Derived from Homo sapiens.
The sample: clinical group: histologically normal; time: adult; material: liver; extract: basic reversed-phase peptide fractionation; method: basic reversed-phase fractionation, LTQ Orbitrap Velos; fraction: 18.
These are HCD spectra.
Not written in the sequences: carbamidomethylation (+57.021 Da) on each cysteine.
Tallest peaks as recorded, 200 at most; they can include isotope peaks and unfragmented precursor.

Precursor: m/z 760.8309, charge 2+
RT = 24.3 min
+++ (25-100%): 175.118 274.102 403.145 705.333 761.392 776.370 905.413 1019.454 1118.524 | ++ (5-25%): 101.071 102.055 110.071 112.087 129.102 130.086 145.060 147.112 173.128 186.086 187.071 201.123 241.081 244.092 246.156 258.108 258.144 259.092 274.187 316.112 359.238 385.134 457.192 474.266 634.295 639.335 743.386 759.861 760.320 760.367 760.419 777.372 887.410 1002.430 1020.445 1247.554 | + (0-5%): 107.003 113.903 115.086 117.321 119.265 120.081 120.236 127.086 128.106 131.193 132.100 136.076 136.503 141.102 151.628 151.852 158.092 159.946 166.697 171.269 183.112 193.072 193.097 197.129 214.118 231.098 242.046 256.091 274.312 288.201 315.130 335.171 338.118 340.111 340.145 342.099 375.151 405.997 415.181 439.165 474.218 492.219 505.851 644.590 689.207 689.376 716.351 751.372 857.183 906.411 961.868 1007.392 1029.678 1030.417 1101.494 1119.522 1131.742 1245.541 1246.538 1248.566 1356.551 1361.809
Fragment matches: 102.055 is immonium E, 112.087 is immonium R-17, 145.060 is b2, 158.092 is y1-17, 175.118 is y1, 187.071 is int(GQ[+0.9840]), 214.118 is int(VN), 231.098 is int(Q[+0.9840]E-28), 241.081 is int(Q[+0.9840]E-18), 244.092 is int(NE), 246.156 is y2, 256.091 is b3-18, 259.092 is int(Q[+0.9840]E), 274.102 is b3, 315.130 is int(NEA), 316.112 is int(GQ[+0.9840]E), 359.238 is y3, 375.151 is a4, 385.134 is b4-18, 403.145 is b4, 415.181 is int(GQ[+0.9840]EV), 474.266 is y4, 634.295 is y5, 705.333 is y6, 776.370 is y7, 777.372 is y7 M+1, 905.413 is y8, 906.411 is y8 M+1, 1002.430 is y9-17, 1019.454 is y9, 1101.494 is y10-17, 1118.524 is y10, 1119.522 is y10 M+1, 1247.554 is y11, 1248.566 is y11 M+1
Likeliest peptide: SGQ[+0.9840]EVNEAACDIAR
Confidence: 0.99
Explained intensity: 60%
From protein: Betaine--homocysteine S-methyltransferase 1 (BHMT, Q93088)
Organism: Homo sapiens
Precursor neutral mass: 1519.647 Da